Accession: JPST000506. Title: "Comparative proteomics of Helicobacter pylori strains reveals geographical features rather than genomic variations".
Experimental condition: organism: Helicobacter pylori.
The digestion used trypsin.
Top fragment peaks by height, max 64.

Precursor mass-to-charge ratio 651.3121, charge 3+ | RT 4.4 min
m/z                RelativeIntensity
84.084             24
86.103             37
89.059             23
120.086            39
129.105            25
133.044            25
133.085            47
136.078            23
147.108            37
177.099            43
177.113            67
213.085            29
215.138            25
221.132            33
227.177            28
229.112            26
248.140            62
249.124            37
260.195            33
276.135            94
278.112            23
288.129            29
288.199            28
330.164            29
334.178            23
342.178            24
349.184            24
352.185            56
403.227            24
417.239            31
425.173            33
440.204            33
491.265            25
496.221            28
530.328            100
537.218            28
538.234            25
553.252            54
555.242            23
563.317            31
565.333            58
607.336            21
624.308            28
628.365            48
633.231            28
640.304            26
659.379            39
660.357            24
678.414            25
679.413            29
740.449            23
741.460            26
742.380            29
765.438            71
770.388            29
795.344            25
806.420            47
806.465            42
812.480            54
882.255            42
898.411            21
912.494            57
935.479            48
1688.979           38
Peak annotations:
260.195,y2+
565.333,y5+
678.414,y6+
765.438,y7+
276.135,b2+
496.221,b4+
553.252,b5+
177.099,a1+
248.140,a2+
278.112,int YGG
133.044,Imm-C(cam)
136.078,Imm-Y
Sequence: (cam)-FAYGGVC(cam)NNFSIASFLK
Probability correct: 35%
Neutral mass: 1950.914 Da